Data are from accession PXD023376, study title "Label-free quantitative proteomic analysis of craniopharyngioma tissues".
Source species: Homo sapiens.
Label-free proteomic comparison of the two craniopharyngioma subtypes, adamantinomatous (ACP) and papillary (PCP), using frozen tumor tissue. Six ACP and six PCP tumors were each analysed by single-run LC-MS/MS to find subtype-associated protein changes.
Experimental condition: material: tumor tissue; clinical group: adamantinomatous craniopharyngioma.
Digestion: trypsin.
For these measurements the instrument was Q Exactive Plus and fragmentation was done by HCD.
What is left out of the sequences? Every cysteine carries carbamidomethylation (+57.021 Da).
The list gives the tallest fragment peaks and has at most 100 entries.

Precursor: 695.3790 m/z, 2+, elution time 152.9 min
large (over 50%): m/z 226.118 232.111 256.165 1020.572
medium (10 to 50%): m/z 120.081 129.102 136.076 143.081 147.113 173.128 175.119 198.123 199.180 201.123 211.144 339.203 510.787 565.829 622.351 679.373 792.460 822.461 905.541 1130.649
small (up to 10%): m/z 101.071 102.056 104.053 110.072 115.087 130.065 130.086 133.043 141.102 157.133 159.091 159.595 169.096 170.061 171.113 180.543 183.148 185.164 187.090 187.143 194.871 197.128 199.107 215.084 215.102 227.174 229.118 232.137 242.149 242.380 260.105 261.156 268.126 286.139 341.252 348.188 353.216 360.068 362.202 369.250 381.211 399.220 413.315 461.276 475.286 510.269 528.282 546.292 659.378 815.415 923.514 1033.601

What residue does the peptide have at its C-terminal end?
K, lysine.

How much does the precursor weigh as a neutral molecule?
Take the m/z, subtract 1.00728, multiply what remains by 2, and you get 1388.743 Da.

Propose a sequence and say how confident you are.
CVPQIIAFLNSK (confidence 99%)

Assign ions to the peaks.
147.113 y1
348.188 y3
461.276 y4
679.373 y6
792.460 y7
905.541 y8
1033.601 y9
1130.649 y10
565.829 y10++
260.105 b2
129.102 y1-H2O
130.086 y1-NH3
133.043 a1
232.111 a2
339.203 internal PQI
101.071 immonium Q
120.081 immonium F

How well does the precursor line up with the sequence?
Theoretical m/z 695.3816; mass error -3.7 ppm.

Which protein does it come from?
E3 UFM1-protein ligase 1 (UFL1, O94874), residues 708 to 719.

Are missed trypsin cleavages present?
There are none.

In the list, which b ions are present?
b2.